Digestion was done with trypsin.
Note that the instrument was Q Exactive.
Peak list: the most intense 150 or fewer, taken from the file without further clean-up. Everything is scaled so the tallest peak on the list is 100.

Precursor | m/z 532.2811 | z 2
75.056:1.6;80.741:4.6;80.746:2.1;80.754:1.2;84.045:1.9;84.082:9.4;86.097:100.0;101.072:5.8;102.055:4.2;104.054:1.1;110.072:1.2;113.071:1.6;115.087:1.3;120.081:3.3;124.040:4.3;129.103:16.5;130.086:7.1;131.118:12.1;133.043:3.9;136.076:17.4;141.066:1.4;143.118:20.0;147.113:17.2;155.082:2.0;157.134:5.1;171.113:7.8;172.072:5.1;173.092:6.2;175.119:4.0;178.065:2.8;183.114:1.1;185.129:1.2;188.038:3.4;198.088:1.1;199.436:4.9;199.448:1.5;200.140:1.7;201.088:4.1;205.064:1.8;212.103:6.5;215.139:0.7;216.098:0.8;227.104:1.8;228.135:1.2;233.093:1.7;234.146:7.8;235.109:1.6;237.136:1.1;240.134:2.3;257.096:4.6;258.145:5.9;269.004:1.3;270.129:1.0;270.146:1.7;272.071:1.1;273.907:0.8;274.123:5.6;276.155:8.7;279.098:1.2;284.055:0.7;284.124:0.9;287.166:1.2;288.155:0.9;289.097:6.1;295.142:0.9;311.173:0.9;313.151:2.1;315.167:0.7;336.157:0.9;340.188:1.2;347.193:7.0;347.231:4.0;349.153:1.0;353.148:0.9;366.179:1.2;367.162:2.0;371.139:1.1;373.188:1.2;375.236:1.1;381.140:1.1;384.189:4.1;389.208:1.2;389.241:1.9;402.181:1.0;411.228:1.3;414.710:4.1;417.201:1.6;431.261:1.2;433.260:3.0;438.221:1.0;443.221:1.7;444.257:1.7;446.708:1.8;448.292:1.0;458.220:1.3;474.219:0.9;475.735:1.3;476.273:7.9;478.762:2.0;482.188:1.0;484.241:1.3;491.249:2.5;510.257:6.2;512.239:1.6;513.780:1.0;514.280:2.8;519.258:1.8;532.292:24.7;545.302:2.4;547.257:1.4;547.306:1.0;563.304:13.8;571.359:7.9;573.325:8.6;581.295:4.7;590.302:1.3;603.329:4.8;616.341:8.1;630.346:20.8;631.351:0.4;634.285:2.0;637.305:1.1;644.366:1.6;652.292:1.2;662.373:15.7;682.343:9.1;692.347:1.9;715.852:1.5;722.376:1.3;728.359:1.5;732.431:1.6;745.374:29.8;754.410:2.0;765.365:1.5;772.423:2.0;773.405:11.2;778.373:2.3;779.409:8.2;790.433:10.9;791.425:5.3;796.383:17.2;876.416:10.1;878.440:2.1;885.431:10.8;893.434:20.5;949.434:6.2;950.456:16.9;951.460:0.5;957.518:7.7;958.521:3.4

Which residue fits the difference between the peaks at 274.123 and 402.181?
With a residue mass of 128.059, glutamine (Q) matches the gap of 128.058.

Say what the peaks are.
y1 +K: 147.11
y2 +E: 276.16
y3 +L: 389.24
y4 +S: 476.27
y5 +S: 563.30
y6 +V: 662.37
y7 +Q: 790.43
y8 +C[Carbamidomethyl]: 950.46
y8²⁺: 475.74
b2 +IC[Carbamidomethyl]: 274.12
b3 +Q: 402.18
y1-H2O: 129.10
y1-NH3: 130.09
y2-H2O: 258.15
y6-H2O: 644.37
y7-H2O: 772.42
y7-NH3: 773.41
internal SSL-H2O: 270.15
internal SSL: 288.16
internal QVS: 315.17
internal SSLE: 417.20
immonium E-H2O: 84.05
immonium K-NH3: 84.08
immonium L/I: 86.10
immonium Q: 101.07
immonium E: 102.06
immonium C(cam): 133.04
y8 13C: 951.46

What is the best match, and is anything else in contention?
IC[Carbamidomethyl]QVSSLEK
Confidence: 0.90
Other possibilities: none
Probably co-isolated: GNIYATPATR (2+), giving b2 172.07, y1 175.12, y4 444.26, b5 519.26, y5 545.30, y6 616.34, y7 779.41